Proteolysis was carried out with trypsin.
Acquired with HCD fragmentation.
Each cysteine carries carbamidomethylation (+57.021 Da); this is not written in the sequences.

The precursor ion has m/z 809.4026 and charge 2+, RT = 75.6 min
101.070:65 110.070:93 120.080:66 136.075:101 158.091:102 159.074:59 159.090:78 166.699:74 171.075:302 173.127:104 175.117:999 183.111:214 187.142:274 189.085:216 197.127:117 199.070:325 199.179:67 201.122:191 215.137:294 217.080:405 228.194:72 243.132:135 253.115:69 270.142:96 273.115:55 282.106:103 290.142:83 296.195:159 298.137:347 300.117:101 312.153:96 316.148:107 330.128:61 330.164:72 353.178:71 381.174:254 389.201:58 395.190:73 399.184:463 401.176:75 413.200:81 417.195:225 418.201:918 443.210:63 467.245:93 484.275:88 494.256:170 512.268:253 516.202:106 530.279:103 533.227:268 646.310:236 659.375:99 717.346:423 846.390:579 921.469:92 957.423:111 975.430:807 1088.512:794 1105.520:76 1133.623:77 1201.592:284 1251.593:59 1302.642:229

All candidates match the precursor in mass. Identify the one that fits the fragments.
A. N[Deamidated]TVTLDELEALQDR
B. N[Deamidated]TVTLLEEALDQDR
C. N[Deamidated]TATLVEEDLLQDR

Option B. The b and y ion matches total 10 for A, 15 for B and 4 for C.

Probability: 99%
Assigned peaks: imm(Q) (101.070), y1-NH3+ (158.091), int. TV-CO (173.127), y1+ (175.117), int. TV-H2O (183.111), int. TL-CO (187.142), a2+ (189.085), int. TL-H2O (197.127), b2-H2O+ (199.070), int. TV (201.122), int. TL (215.137), b2+ (217.080), int. LE (243.132), y2-NH3+ (273.115), y2+ (290.142), b3-H2O+ (298.137), b3+ (316.148), int. EEA (330.128), a4+ (389.201), b4-H2O+ (399.184), y3-NH3+ (401.176), b4+ (417.195), y3+ (418.201), int. LEEA (443.210), b5-H2O+ (512.268), y4-NH3+ (516.202), b5+ (530.279), y4+ (533.227), y5+ (646.310), y6+ (717.346), y7+ (846.390), y8-H2O+ (957.423), y8+ (975.430), y9+ (1088.512), y10+ (1201.592), y11+ (1302.642)